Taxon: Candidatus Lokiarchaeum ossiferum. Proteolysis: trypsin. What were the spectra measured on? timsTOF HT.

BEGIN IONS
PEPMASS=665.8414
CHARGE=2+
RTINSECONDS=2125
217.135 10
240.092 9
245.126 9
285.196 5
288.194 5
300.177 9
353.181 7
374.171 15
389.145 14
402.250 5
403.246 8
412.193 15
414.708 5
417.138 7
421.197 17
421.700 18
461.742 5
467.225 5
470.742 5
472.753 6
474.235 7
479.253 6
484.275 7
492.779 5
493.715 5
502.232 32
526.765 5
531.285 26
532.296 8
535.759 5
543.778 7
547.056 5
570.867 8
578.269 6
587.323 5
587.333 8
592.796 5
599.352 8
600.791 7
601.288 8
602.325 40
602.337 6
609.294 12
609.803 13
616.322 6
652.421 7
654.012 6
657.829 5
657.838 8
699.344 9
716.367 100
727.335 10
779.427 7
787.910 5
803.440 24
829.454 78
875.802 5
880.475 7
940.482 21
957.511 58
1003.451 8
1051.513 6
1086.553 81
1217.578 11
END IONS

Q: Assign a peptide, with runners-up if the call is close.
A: IMEQLNAENIR (confidence 0.99)

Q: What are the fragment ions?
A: 217.14 a2, 374.17 b3, 389.15 internal MEQ, 402.25 y3, 470.74 y8-NH3^2+, 474.24 a4, 479.25 y8^2+, 502.23 b4, 531.29 y4, 543.78 y9^2+, 600.79 y10-NH3^2+, 601.29 y10-NH3^2+ isotope, 602.33 y5, 609.29 y10^2+, 699.34 y6-NH3, 716.37 y6, 829.45 y7, 940.48 y8-NH3, 957.51 y8, 1086.55 y9, 1217.58 y10

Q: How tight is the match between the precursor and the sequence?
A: m/z (calc) = 665.8428; error = -2.1 ppm.

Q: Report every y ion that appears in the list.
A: y3, y4, y5, y6, y7, y8, y9 and y10.

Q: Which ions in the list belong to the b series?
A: b3 and b4.